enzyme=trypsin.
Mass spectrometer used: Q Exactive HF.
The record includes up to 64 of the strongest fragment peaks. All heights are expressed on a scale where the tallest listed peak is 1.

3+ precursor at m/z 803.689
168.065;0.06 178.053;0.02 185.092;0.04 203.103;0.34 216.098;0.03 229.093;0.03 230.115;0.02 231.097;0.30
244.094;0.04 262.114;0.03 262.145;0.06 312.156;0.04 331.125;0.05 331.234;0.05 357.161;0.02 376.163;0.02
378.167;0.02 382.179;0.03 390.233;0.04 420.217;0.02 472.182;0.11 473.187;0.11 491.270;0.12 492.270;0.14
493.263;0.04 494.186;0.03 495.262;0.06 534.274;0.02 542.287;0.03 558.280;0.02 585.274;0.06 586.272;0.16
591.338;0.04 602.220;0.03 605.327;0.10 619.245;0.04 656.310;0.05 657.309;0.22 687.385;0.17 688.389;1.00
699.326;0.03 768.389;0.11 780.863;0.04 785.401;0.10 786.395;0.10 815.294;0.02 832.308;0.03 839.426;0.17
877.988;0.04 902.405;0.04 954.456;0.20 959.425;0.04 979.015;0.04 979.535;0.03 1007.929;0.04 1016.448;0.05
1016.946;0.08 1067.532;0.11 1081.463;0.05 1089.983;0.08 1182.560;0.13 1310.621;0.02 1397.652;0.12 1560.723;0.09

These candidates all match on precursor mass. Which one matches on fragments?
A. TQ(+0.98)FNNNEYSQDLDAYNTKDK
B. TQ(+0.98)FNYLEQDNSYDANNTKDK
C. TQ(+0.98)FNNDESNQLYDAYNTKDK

Answer: A
How many b and y ions match? 20 for A, 7 for B and 12 for C.

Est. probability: 0.98
Labelled peaks: {"a2": 203.10, "b2": 231.10, "internal SQD": 331.13, "internal FNN": 376.16, "b3": 378.17, "y3": 390.23, "y7(2+)": 420.22, "internal NEYS": 494.19, "y9(2+)": 534.27, "y5": 605.33, "y12(2+)": 699.33, "y6": 768.39, "y13(2+)": 780.86, "b7-17": 832.31, "y7": 839.43, "y15(2+)": 902.41, "y8": 954.46, "y16(2+)": 959.43, "y17-17(2+)": 1007.93, "y17(2+)": 1016.45, "y17(2+) isotope": 1016.95, "y9": 1067.53, "y18-17(2+)": 1081.46, "y18(2+)": 1089.98, "y10": 1182.56, "y11": 1310.62, "y12": 1397.65, "y13": 1560.72}